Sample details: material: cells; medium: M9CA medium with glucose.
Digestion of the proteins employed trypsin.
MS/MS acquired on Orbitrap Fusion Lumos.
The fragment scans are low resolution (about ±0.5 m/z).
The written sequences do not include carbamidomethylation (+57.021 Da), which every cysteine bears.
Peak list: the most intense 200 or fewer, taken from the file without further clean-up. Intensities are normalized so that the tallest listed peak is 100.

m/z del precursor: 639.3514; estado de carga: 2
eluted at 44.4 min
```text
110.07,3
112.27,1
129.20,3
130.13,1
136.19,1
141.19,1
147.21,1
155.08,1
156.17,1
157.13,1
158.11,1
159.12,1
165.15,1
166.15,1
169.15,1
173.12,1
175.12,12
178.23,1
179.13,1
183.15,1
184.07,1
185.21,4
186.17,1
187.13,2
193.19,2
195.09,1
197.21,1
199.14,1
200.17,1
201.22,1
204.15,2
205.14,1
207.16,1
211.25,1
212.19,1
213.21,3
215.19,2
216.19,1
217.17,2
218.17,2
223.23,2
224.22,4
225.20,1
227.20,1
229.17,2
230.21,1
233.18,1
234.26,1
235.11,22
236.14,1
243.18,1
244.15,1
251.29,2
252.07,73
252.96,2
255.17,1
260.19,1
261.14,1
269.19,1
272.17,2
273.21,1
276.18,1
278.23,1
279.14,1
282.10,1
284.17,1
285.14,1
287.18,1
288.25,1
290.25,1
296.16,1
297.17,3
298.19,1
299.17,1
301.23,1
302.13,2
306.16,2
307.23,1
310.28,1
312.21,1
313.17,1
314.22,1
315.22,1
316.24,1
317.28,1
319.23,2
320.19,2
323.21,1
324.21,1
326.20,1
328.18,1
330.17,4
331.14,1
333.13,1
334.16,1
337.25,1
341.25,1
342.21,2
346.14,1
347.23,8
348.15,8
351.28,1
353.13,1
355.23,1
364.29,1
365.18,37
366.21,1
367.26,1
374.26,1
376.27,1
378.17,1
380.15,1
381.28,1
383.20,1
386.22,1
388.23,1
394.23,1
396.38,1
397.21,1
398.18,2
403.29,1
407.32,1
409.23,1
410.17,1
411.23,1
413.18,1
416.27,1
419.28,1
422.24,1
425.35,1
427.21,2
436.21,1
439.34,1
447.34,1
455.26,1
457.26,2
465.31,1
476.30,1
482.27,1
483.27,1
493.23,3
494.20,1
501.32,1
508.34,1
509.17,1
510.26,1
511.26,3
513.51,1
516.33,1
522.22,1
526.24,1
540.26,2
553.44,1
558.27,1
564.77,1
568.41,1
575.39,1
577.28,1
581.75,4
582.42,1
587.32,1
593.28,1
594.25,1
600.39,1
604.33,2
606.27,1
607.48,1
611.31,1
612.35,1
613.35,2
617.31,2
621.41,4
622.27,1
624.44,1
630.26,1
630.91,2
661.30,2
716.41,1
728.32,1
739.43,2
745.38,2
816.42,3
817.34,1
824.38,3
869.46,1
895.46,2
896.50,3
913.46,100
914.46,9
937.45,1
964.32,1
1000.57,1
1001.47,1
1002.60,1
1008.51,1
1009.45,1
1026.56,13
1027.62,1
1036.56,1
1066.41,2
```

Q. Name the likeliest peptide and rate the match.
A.
1. NHIPAQTLIDR - 99%

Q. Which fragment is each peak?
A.
110.07 imm. H
175.12 y1
224.22 a2
235.11 b2-NH3
252.07 b2
347.23 b3-H2O
365.18 b3
366.21 b3 iso1
457.26 y8++
816.42 y7
817.34 y7 iso1
896.50 y8-NH3
913.46 y8
914.46 y8 iso1
1026.56 y9
1027.62 y9 iso1